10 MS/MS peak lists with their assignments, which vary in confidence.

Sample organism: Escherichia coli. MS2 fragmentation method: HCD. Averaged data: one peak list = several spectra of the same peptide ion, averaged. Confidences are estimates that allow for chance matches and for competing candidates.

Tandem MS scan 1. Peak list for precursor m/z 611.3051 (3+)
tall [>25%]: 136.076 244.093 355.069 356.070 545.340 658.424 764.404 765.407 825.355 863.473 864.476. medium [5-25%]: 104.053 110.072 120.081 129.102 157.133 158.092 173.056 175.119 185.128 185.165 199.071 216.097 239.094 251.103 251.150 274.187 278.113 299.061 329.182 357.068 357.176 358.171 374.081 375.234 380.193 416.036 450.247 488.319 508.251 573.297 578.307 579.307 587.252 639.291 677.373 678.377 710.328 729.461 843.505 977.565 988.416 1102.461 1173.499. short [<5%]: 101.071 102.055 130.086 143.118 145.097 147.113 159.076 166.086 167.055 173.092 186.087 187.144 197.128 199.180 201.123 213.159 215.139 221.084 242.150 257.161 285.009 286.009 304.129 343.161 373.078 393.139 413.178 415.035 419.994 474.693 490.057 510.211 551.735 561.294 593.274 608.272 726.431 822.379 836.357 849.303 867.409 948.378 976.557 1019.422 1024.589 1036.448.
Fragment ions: 101.071 -> imm Q; 102.055 -> imm E; 104.053 -> imm M; 110.072 -> imm H; 136.076 -> imm Y; 158.092 -> y1-NH3; 175.119 -> y1; 242.150 -> internal-ALG; 251.150 -> b2; 257.161 -> y2-NH3; 274.187 -> y2; 357.176 -> internal-N(+0.98)ALG; 375.234 -> y3; 380.193 -> b3; 413.178 -> b7++; 488.319 -> y4; 508.251 -> b4; 545.340 -> y5; 639.291 -> b5; 658.424 -> y6; 710.328 -> b6; 729.461 -> y7; 825.355 -> b7; 988.416 -> b8
Best candidate: LHEQMADYN(+0.98)ALGITVR [firm]
Bonds covered: 14 of 15; Protein match: Thiol:disulfide interchange protein DsbC (dsbC, P0AEG6)

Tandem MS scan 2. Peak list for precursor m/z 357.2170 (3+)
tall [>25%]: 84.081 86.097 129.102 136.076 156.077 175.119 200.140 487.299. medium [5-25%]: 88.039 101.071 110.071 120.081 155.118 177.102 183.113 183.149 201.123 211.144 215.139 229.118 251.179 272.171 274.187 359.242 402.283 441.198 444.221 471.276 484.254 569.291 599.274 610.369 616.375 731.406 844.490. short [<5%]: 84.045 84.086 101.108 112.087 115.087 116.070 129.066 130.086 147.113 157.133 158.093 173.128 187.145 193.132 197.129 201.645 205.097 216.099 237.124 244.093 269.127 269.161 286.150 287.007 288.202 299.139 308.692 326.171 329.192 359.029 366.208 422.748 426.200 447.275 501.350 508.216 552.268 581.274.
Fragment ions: 84.081 -> imm K-NH3; 86.097 -> imm L/I; 88.039 -> imm D; 101.108 -> a1; 112.087 -> imm R-NH3; 158.093 -> y1-NH3; 175.119 -> y1; 193.132 -> y3-NH3++; 201.645 -> y3++; 251.179 -> y4++; 274.187 -> y2; 308.692 -> y5++; 326.171 -> b6-NH3++; 366.208 -> y6++; 402.283 -> y3; 422.748 -> y7++; 441.198 -> internal-PLDD; 471.276 -> y8++; 501.350 -> y4; 552.268 -> b5-NH3; 569.291 -> b5; 616.375 -> y5; 731.406 -> y6; 844.490 -> y7
Best candidate: KPLDDVKVR [firm]
Bonds covered: 8 of 8; Protein match: Dipeptide-binding protein (dppA, P23847)

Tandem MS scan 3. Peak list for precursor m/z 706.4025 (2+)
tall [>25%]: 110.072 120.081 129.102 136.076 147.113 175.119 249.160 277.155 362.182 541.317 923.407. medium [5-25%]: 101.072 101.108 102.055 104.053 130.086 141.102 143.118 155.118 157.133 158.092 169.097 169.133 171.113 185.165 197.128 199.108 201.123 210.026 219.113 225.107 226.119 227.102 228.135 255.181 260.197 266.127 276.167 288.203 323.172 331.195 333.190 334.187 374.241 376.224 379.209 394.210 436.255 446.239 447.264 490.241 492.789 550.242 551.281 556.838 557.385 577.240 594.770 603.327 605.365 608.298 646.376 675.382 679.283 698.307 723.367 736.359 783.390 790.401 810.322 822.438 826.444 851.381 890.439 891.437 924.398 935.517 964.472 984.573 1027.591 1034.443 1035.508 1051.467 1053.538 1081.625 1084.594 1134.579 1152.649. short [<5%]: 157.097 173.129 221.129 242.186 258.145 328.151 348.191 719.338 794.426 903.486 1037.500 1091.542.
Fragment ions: 101.072 -> imm Q; 101.108 -> a1; 102.055 -> imm E; 104.053 -> imm M; 129.102 -> y1-H2O; 130.086 -> y1-NH3; 147.113 -> y1; 242.186 -> y2-H2O; 260.197 -> y2; 492.789 -> y9++; 541.317 -> y10++; 646.376 -> y6; 984.573 -> y9; 1053.538 -> b10; 1081.625 -> y10
Best candidate: KMAPPQISAEVLK [firm]
Bonds covered: 6 of 12; Protein match: Chaperone protein DnaK (dnaK, P0A6Y8)

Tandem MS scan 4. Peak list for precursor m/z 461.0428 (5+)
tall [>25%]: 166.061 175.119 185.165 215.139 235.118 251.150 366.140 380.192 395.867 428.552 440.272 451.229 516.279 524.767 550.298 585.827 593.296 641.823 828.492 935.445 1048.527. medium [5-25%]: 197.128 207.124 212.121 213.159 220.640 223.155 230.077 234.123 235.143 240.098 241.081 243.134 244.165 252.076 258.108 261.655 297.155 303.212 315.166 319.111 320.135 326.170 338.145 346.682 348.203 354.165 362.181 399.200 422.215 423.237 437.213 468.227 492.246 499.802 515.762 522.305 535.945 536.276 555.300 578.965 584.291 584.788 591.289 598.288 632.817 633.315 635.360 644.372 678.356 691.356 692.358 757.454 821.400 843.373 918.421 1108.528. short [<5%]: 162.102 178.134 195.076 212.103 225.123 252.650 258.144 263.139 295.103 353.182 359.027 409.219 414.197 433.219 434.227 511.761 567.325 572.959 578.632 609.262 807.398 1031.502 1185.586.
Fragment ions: 175.119 -> y1; 185.165 -> internal-IV-CO; 197.128 -> internal-VP; 207.124 -> internal-PH-CO; 213.159 -> internal-IV; 215.139 -> internal-EI-CO; 220.640 -> y3++; 223.155 -> a2; 225.123 -> internal-EI-H2O; 235.118 -> internal-PH; 240.098 -> internal-QE-H2O; 243.134 -> internal-EI; 251.150 -> b2; 258.108 -> internal-QE; 303.212 -> y2; 320.135 -> internal-HEA-H2O; 338.145 -> internal-HEA; 346.682 -> y5++; 348.203 -> internal-PHL; 362.181 -> b3-H2O; 380.192 -> b3; 395.867 -> y9+++; 423.237 -> a4; 433.219 -> b4-H2O; 437.213 -> internal-HEAV; 440.272 -> y3; 451.229 -> b4; 468.227 -> y7++; 515.762 -> y8-H2O++; 522.305 -> a5; 524.767 -> y8++; 550.298 -> b5; 555.300 -> y4; 584.291 -> y9-H2O++; 584.788 -> y9-NH3++; 591.289 -> internal-PHLNE; 593.296 -> y9++; 632.817 -> y10-H2O++; 633.315 -> y10-NH3++; 641.823 -> y10++; 678.356 -> b6; 691.356 -> y11++; 692.358 -> y5; 807.398 -> b7; 821.400 -> y6; 918.421 -> y7-NH3; 935.445 -> y7; 1031.502 -> y8-NH3; 1048.527 -> y8; 1185.586 -> y9
Best candidate: LHEAVQEIVPHLNEHDHKR [firm]
Bonds covered: 17 of 18; Protein match: Uncharacterized protein YdhS (ydhS, P77148)

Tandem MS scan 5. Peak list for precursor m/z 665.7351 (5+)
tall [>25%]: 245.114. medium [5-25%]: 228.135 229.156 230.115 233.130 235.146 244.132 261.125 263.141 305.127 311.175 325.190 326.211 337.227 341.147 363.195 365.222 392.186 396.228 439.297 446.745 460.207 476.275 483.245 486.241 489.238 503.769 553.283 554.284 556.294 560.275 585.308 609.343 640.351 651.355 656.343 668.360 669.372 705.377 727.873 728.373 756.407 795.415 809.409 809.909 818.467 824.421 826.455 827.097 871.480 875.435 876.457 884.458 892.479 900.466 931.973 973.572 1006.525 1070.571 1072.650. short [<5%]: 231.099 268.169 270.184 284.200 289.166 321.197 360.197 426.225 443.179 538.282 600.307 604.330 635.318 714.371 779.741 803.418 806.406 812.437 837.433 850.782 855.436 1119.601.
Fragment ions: 289.166 -> y3; 396.228 -> b4-H2O; 426.225 -> y4; 446.745 -> y9++; 483.245 -> y5; 554.284 -> y6; 600.307 -> b6; 668.360 -> y13++; 727.873 -> b13++; 728.373 -> b13++ iso1; 795.415 -> y8; 809.409 -> b14++; 809.909 -> b14++ iso1; 892.479 -> y9
Best candidate: KVADDAPLMERVEYMLQSQIN(+0.98)PQLAGHGGR [tentative]; alternatively KVADDAPLMERVEYMLQSQ(+0.98)INPQLAGHGGR [speculative]; alternatively KVADDAPLMERVEYMLQ(+0.98)SQINPQLAGHGGR [speculative]
Protein match: Fe/S biogenesis protein NfuA (nfuA, P63020)

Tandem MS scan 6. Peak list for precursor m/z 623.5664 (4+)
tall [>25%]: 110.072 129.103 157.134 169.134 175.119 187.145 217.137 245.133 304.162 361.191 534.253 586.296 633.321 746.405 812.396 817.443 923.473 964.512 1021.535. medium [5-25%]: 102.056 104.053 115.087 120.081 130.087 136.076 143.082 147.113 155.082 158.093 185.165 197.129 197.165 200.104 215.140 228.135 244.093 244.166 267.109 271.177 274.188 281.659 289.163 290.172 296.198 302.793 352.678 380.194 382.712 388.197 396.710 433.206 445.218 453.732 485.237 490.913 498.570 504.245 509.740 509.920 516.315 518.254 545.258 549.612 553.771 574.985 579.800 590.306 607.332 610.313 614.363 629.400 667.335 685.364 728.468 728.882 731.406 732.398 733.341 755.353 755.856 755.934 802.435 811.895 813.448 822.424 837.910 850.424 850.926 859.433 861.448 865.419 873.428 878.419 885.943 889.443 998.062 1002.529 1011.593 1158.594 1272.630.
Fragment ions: 102.056 -> imm E; 110.072 -> imm H; 120.081 -> imm F; 158.093 -> y1-NH3; 175.119 -> y1; 228.135 -> internal-IN; 244.093 -> internal-NE; 304.162 -> y2; 352.678 -> b6-NH3++; 361.191 -> b6++; 388.197 -> b7-NH3++; 396.710 -> b7++; 433.206 -> y3; 453.732 -> b8++; 490.913 -> b13+++; 509.740 -> b9-NH3++; 509.920 -> b14+++; 518.254 -> b9++; 534.253 -> y4; 545.258 -> b10-NH3++; 553.771 -> b10++; 579.800 -> y10++; 590.306 -> b5-NH3; 607.332 -> b5; 610.313 -> b11++; 633.321 -> y5; 667.335 -> b12++; 728.882 -> y13++; 746.405 -> y6; 755.856 -> b14-NH3++; 817.443 -> y7; 837.910 -> b15++; 850.424 -> y15++; 850.926 -> y15++ iso1; 873.428 -> b16++; 885.943 -> y16++; 964.512 -> y8; 1021.535 -> y9; 1158.594 -> y10; 1272.630 -> y11
Best candidate: KINNHNANEAINHGFALVTEER [firm]
Bonds covered: 17 of 21

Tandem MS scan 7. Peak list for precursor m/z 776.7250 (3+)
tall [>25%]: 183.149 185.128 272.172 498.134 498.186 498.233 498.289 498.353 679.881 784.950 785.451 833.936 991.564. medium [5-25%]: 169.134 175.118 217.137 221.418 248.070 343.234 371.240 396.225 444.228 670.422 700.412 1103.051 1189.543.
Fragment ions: 175.118 -> y1; 185.128 -> b2; 248.070 -> internal-C(+57.02)S; 272.172 -> y2; 371.240 -> y3; 396.225 -> internal-PIGQ; 444.228 -> b4; 670.422 -> y6; 679.881 -> y13-H3PO4++; 784.950 -> y15-H3PO4++; 785.451 -> y15-H3PO4++ iso1; 833.936 -> y15++; 991.564 -> y9
Best candidate: LAVC(+57.02)SMPIGQS(+79.97)LPSHSVIVPR [good]
Bonds covered: 8 of 20; Protein match: Beta sliding clamp (dnaN, P0A988)

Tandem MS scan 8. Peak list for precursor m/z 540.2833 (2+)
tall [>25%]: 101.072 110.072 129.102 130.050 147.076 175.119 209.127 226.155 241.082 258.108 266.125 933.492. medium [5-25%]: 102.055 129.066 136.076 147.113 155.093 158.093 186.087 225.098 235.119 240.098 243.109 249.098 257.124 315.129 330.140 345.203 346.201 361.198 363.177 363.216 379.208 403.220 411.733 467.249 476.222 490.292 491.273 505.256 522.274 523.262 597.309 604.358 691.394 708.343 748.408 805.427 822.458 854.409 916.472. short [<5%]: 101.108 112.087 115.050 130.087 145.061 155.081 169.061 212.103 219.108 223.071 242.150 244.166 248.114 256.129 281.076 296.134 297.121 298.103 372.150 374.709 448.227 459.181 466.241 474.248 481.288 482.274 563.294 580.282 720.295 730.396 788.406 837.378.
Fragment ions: 101.072 -> imm Q; 101.108 -> a1; 110.072 -> imm H; 115.050 -> internal-GG; 129.066 -> y1-H2O; 130.050 -> y1-NH3; 145.061 -> internal-SG; 147.076 -> y1; 158.093 -> internal-GQ-CO; 186.087 -> internal-GQ; 209.127 -> b2-NH3; 226.155 -> b2; 235.119 -> internal-PH; 242.150 -> internal-QL; 243.109 -> internal-GGQ; 257.124 -> y2-H2O; 258.108 -> y2-NH3; 266.125 -> internal-HQ; 315.129 -> y3-NH3; 330.140 -> internal-SGGQ; 345.203 -> b3-H2O; 346.201 -> b6++; 363.177 -> internal-PHQ; 363.216 -> b3; 372.150 -> y4-NH3; 374.709 -> b7++; 379.208 -> internal-HQL; 403.220 -> b8++; 459.181 -> y5-NH3; 466.241 -> internal-HQLS; 467.249 -> b9++; 474.248 -> b4-NH3; 491.273 -> b4; 563.294 -> internal-PHQLS; 604.358 -> b5; 691.394 -> b6; 730.396 -> b7-H2O; 748.408 -> b7; 788.406 -> b8-NH3; 805.427 -> b8; 837.378 -> y8-NH3; 854.409 -> y8; 916.472 -> b9-NH3; 933.492 -> b9
Best candidate: KPHQLSGGQQ [firm]
Bonds covered: 8 of 9; Protein match: Spermidine/putrescine import ATP-binding protein PotA (potA, P69874)

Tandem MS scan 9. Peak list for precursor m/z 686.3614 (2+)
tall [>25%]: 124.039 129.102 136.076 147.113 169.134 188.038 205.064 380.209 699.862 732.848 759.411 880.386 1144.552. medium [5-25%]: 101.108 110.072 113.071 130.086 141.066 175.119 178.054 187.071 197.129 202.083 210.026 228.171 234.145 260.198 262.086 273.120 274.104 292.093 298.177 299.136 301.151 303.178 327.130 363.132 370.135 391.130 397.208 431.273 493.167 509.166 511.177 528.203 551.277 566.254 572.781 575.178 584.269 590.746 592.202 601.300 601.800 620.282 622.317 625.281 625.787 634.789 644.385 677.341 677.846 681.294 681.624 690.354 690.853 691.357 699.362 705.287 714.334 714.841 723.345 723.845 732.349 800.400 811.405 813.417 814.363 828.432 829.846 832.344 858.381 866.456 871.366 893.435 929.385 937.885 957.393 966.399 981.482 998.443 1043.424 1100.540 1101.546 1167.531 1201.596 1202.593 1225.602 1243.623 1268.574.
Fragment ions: 101.108 -> a1; 129.102 -> y1-H2O; 130.086 -> y1-NH3; 136.076 -> imm Y; 147.113 -> y1; 228.171 -> b2; 260.198 -> y2; 572.781 -> y9++; 622.317 -> y10++; 677.846 -> precursor-NH3++; 866.456 -> y7; 981.482 -> y8; 1144.552 -> y9; 1225.602 -> b10; 1243.623 -> y10
Best candidate: KVYDEKGEYLK [good]
Bonds covered: 6 of 10

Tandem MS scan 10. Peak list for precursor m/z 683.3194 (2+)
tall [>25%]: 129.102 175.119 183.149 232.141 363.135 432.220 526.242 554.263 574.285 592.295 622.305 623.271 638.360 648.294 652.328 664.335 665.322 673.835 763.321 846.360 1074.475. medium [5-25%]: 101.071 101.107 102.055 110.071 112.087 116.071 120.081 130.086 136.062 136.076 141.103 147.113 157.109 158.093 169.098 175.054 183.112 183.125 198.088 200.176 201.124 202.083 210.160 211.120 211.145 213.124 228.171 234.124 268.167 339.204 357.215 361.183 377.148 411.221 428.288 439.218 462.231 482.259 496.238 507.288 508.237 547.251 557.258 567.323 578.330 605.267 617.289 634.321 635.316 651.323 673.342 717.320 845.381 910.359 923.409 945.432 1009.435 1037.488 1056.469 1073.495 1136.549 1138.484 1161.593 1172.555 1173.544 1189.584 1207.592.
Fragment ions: 101.107 -> a1; 102.055 -> imm E; 112.087 -> imm R-NH3; 157.109 -> y1-H2O; 158.093 -> y1-NH3; 175.119 -> y1; 200.176 -> a2; 210.160 -> b2-H2O; 211.145 -> b2-NH3; 228.171 -> b2; 232.141 -> y2; 339.204 -> b3-H2O; 357.215 -> b3; 361.183 -> y3; 432.220 -> y4; 547.251 -> y5; 648.294 -> y6; 651.323 -> precursor-CH4SO++; 763.321 -> y7; 846.360 -> y8-CH4SO; 910.359 -> y8; 945.432 -> y9-CH4SO; 1009.435 -> y9; 1074.475 -> y10-CH4SO; 1138.484 -> y10; 1173.544 -> y11-CH4SO
Best candidate: KVEVM(+15.99)N(+0.98)TDAEGR [firm]
Bonds covered: 10 of 11; Protein match: Peptidase B (pepB, P37095)